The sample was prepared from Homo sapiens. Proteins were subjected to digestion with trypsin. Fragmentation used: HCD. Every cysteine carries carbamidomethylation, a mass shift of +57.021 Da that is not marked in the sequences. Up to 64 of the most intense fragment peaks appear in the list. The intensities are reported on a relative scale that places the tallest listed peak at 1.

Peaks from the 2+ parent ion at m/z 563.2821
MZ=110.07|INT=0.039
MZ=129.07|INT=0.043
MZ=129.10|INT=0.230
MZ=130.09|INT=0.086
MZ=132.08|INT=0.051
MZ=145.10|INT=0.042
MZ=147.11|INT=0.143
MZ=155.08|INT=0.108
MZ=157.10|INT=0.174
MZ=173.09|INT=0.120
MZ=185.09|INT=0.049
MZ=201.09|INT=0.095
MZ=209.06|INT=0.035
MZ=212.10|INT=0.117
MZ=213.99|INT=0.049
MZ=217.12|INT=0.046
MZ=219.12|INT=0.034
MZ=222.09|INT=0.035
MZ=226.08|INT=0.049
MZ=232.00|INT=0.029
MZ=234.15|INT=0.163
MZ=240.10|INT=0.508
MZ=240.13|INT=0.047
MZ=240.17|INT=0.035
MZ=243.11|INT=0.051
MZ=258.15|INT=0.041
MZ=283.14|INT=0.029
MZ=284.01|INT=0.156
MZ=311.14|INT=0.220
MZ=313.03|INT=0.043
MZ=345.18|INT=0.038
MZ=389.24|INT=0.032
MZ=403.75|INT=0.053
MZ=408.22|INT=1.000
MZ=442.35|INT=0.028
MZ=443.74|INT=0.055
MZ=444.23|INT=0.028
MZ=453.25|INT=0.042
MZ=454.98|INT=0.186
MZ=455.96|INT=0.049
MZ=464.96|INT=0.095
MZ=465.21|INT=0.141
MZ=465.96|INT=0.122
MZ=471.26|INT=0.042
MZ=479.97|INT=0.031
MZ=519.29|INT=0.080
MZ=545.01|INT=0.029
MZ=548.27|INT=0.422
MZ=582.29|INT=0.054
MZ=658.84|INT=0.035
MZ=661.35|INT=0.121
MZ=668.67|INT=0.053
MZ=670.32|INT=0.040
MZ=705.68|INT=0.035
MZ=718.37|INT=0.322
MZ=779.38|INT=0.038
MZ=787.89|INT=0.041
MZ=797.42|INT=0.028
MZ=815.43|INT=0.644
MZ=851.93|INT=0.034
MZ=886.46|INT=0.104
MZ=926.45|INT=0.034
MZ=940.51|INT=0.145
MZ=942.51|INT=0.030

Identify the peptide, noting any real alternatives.
[Gln->pyro-Glu]-QQAPGLGQESK, secure, 99%

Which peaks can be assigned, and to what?
y1-H2O = 129.10 | y1-NH3 = 130.09 | y1 = 147.11 | internal PG = 155.08 | a2 = 212.10 | y2-NH3 = 217.12 | b2-H2O = 222.09 | y2 = 234.15 | b2 = 240.10 | a3 = 283.14 | b3 = 311.14 | y3-H2O = 345.18 | y8²⁺ = 408.22 | y9²⁺ = 443.74 | internal PGLGQ = 453.25 | b5 = 465.21 | y5 = 548.27 | internal PGLGQE = 582.29 | y6 = 661.35 | y7 = 718.37 | y8-H2O = 797.42 | y8 = 815.43 | y9 = 886.46

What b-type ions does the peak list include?
b2, b3 and b5.